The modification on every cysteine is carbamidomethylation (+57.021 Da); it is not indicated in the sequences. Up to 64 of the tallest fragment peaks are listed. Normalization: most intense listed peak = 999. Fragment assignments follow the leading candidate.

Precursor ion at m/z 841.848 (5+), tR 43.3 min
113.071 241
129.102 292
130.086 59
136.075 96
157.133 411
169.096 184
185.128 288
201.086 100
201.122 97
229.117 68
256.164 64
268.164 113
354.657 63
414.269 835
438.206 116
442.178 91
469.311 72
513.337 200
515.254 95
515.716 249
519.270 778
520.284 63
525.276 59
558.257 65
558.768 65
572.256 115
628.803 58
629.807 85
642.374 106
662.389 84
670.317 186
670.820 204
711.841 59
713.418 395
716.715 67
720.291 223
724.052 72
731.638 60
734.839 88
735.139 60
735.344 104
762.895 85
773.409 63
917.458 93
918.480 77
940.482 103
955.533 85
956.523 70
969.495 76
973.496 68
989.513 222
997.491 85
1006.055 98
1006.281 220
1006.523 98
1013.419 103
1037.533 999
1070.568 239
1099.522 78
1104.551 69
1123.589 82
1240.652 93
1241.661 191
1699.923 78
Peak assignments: 414.27 (y4), 513.34 (y5 +V), 642.37 (y6 +E), 713.42 (y7 +A), 955.53 (y9 +IE), 1070.57 (y10 +D), 1123.59 (y21++), 185.13 (b2 +AL), 256.16 (b3 +A), 129.10 (y1-H2O), 130.09 (y1-NH3), 1037.53 (b11-H2O), 519.27 (b11-H2O++), 157.13 (a2), 169.10 (int PA), 201.09 (int AE), 201.12 (int IS), 229.12 (int EV), 268.16 (int VPA), 136.08 (imm(Y))
Proposed sequence: ALAENSGVKANEVISKLYAVHQEGNKNVGLDIEAEVPAVK selected as M+1 (prob. 0.85)
Mods: none; Taxon: Homo sapiens; Precursor neutral mass: 4204.204 Da (M+1 peak); Stretches of unproven order: A1-L2, E4-A19, V20-L30, I32-E33, P37-K40

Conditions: The biological material was derived from Homo sapiens. The protease used was trypsin. Spectra were acquired by HCD fragmentation.